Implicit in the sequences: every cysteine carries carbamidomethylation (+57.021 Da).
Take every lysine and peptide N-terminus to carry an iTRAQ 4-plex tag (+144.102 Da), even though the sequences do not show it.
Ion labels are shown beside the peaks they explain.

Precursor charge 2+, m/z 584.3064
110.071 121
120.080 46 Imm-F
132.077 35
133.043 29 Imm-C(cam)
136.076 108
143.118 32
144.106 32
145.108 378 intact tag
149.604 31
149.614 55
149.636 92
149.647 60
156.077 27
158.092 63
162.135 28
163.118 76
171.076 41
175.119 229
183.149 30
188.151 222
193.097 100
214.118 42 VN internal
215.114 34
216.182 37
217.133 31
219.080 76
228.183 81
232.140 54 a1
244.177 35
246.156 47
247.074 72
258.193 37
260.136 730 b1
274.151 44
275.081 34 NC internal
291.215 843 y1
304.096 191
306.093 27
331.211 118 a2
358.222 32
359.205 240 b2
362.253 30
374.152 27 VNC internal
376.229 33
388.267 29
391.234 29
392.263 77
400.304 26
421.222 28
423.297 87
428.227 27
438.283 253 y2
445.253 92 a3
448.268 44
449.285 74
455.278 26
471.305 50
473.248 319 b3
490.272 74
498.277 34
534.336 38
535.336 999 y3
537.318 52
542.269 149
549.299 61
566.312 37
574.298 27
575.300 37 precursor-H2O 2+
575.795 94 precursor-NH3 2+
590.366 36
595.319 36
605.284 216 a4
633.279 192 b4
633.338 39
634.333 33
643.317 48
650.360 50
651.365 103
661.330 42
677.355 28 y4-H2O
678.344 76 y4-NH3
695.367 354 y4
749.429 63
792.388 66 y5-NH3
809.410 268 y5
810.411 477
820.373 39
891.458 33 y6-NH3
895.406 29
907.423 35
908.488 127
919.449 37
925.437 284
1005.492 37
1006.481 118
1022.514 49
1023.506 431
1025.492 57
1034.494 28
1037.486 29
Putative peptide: DVNCPFK
How sure: very strong
PTMs: only the fixed ones
Chemical formula: C46[13C]6H82N12[15N]2O14S
Matched intensity: 51%
Cleavages seen: 6 of 6
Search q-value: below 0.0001
Protein match: RNA transcription, translation and transport factor protein (RTRAF, Q9CQE8)
Measured neutral mass: 1166.598 Da
Order not fixed by the main ion series: none

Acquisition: The sample was taken from Mus musculus. Conditions of this sample: material: sperm; itraq mix: Cmtm4 knockout and wild type. The proteins underwent trypsin digestion. The spectra were recorded on Q Exactive.